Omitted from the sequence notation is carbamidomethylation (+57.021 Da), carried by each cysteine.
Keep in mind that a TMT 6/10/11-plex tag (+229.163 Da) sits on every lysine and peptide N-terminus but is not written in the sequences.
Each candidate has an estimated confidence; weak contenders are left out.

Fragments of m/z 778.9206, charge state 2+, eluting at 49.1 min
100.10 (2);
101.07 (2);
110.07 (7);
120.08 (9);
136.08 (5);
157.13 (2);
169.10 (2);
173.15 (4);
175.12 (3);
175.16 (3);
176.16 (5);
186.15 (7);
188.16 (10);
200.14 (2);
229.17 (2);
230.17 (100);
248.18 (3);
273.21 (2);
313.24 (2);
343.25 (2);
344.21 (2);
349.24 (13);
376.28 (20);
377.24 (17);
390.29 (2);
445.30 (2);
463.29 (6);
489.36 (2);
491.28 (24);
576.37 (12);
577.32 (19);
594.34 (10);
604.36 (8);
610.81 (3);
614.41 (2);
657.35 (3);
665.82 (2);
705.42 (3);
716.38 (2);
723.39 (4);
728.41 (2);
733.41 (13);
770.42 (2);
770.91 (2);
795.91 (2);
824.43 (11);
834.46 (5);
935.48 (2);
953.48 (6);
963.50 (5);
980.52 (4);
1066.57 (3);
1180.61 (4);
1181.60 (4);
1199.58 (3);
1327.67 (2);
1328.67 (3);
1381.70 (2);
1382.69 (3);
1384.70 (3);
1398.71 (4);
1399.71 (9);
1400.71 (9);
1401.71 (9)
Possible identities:
- FNLETEW[+31.9898]K | fairly high, 90%
Mods: dioxidation on W7
Formula: C66[13C]8H111N13[15N]2O21
Explained intensity: 67%
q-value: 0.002
Measured neutral mass: 1555.827 Da
Fragment assignments:
100.10 (2) "?";
101.07 (2) "?";
110.07 (7) "?";
120.08 (9) "F immonium";
136.08 (5) "?";
157.13 (2) "?";
169.10 (2) "?";
173.15 (4) "?";
175.12 (3) "?";
175.16 (3) "?";
176.16 (5) "?";
186.15 (7) "?";
188.16 (10) "?";
200.14 (2) "?";
229.17 (2) "?";
230.17 (100) "tag ion";
248.18 (3) "?";
273.21 (2) "?";
313.24 (2) "?";
343.25 (2) "?";
344.21 (2) "?";
349.24 (13) "a1";
376.28 (20) "y1";
377.24 (17) "b1";
390.29 (2) "?";
445.30 (2) "?";
463.29 (6) "a2";
489.36 (2) "?";
491.28 (24) "b2";
576.37 (12) "a3";
577.32 (19) "y2-17";
594.34 (10) "y2";
604.36 (8) "b3";
610.81 (3) "?";
614.41 (2) "?";
657.35 (3) "?";
665.82 (2) "?";
705.42 (3) "?";
716.38 (2) "b4-17";
723.39 (4) "y3";
728.41 (2) "?";
733.41 (13) "b4";
770.42 (2) "?";
770.91 (2) "?";
795.91 (2) "?";
824.43 (11) "y4";
834.46 (5) "b5";
935.48 (2) "y5-18";
953.48 (6) "y5";
963.50 (5) "b6";
980.52 (4) "?";
1066.57 (3) "y6";
1180.61 (4) "y7";
1181.60 (4) "y7 iso1";
1199.58 (3) "?";
1327.67 (2) "?";
1328.67 (3) "?";
1381.70 (2) "?";
1382.69 (3) "?";
1384.70 (3) "?";
1398.71 (4) "?";
1399.71 (9) "?";
1400.71 (9) "?";
1401.71 (9) "?"

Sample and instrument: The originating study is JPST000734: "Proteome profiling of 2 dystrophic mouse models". Sampled organism(s): Mus musculus. Sample conditions: strain: C57BL/6 background; material: tibialis anterior muscle; health: mixed: healthy and Duchenne muscular dystrophy models; multiplexed genotypes: wild type, mdx, mdx52 (3 mice each); fraction: IEF fraction 56. The protease used was trypsin. Measured on Q Exactive (HCD).